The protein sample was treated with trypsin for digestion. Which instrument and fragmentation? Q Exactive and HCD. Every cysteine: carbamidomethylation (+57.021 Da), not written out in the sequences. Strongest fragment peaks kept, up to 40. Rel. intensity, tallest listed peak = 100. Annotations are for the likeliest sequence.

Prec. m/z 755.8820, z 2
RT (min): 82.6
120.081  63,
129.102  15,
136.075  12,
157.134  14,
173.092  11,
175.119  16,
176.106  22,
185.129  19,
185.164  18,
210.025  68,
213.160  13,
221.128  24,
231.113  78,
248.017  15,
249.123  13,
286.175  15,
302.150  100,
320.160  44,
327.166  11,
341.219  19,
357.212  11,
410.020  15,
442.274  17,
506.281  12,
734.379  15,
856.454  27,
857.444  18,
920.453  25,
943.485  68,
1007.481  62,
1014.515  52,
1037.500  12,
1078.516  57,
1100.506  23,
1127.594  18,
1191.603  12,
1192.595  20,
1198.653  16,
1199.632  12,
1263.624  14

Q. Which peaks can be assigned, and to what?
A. y1 at 175.119; y6 at 734.379; y8 at 920.453; y9 at 1007.481; y10 at 1078.516; y11 at 1191.603; b2 at 249.123; b3 at 320.160; y4-CH4SO at 442.274; y8-CH4SO at 856.454; y9-CH4SO at 943.485; y10-CH4SO at 1014.515; b2-H2O at 231.113; b3-H2O at 302.150; a2 at 221.128; int. AL-CO at 157.134; int. TA at 173.092; int. AL at 185.129; int. TAL at 286.175; int. TALA at 357.212; Imm-F at 120.081

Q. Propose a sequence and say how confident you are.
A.
1. FTALASGEIDM(ox)LAR (prob. 0.99)

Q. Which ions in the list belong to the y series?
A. y1, y6, y8, y9, y10 and y11.

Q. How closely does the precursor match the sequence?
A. The calculated value is m/z 755.8821, and the resulting error is -0.2 ppm.

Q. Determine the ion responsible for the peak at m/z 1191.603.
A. The peak at m/z 1191.603 is assigned to y11, which represents the last 11 residues (LASGEIDMLAR), charge 1+.